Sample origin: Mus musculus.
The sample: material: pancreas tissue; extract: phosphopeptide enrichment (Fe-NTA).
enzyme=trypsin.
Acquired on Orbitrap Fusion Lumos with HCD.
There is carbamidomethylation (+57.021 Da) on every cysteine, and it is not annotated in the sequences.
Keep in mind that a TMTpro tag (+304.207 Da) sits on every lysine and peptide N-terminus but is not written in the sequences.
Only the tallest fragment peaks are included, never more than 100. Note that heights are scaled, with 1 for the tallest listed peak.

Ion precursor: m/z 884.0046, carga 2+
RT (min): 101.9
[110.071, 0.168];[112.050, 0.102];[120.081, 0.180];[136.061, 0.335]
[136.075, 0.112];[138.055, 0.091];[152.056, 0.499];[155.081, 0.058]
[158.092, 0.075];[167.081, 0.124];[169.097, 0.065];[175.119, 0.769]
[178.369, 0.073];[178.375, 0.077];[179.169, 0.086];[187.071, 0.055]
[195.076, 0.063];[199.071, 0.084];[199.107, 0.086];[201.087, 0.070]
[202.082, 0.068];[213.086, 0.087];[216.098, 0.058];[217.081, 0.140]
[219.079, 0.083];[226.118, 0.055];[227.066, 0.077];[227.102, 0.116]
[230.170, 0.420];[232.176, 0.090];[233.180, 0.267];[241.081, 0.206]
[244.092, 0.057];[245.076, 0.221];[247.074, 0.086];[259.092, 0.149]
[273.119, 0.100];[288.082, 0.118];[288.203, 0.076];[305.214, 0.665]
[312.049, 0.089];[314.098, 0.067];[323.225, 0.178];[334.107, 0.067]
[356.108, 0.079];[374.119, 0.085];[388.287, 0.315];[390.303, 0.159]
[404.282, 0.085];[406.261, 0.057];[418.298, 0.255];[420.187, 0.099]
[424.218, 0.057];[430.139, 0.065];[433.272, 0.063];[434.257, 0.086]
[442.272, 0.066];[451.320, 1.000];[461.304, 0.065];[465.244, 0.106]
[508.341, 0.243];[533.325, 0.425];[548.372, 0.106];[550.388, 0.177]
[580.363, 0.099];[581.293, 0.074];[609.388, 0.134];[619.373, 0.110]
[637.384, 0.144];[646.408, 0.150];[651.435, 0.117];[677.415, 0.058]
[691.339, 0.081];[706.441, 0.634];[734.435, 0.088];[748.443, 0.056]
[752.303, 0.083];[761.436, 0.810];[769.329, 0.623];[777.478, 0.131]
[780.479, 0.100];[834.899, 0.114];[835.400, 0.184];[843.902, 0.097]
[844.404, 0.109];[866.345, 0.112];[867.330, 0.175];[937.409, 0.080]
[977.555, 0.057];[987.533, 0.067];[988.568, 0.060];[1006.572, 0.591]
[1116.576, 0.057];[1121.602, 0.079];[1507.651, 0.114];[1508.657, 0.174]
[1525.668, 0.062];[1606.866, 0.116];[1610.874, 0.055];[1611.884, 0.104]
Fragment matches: y1 +K (451.320), y2 +V (550.388), y3 +T (651.435), y4 +E (780.479), y6 +PE (1006.572), y7 +D (1121.602), b1 +I (418.298), b2 +D (533.325), b3 +I (646.408), b4 +D (761.436), b6 +PE (987.533), b7 +E (1116.576), y6-18 (988.568), a1 (390.303), cleaved tag (305.214)
Sequence: IDIDPEETVK
Assignment confidence: near certain
PTMs: only the fixed ones
Molecular formula: C66[13C]14H133N13[15N]4O26
Calculated monoisotopic mass: 1765.9959 Da
Mass error: -0.7 ppm
Intensity explained: 29%
Bond coverage: 8 of 9
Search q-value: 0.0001
Species: Mus musculus
Observed mass: 1765.995 Da
Stretches of unproven order: P5-E6